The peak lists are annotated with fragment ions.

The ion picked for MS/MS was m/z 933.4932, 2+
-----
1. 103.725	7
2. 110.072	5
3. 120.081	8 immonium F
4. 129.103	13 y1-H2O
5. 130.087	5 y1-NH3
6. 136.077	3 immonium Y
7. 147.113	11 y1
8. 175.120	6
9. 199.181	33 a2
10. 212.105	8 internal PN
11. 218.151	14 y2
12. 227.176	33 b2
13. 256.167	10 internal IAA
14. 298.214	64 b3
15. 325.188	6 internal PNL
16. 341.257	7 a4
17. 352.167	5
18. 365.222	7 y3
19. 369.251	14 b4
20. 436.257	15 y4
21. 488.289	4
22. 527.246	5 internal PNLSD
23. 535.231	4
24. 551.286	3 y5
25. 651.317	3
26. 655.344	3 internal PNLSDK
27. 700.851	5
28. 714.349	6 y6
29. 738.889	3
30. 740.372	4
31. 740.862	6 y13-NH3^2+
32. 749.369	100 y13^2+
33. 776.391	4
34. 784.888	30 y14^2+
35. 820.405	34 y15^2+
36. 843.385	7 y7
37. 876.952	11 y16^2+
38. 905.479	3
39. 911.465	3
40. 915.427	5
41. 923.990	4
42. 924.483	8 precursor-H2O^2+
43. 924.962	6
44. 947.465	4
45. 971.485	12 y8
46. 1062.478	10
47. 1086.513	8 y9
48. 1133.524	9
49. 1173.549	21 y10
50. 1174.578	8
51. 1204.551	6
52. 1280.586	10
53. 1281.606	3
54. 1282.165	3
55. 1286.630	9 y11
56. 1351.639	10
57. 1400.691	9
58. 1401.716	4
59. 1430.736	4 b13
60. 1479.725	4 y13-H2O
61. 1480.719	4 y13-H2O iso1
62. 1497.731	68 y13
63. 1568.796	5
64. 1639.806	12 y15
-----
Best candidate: IIAAPNLSDKEYDAFAK - 99%
Mods: none | Theoretical neutral mass: 1864.9571 Da | Error: +7.9 ppm | Explained intensity: 80% | Bonds covered: 15 of 16 | Protein: LUD domain-containing protein (DVU_3032, Q726S4) | Position in protein: 71-87 | Protein's organism: Nitratidesulfovibrio vulgaris | Measured neutral mass: 1864.972 Da | Stretches of unproven order: P5-N6

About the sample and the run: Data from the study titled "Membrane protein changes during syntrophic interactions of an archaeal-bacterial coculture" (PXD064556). Organisms in this study: Nitratidesulfovibrio vulgaris str. Hildenborough and Methanococcus maripaludis S2. Sample conditions: material: whole cells; medium: CCMA medium, anaerobic, 37 °C; time: stationary phase. Enzyme used for proteolysis: trypsin. Fragment spectra were generated by HCD and measured on Orbitrap Exploris 480.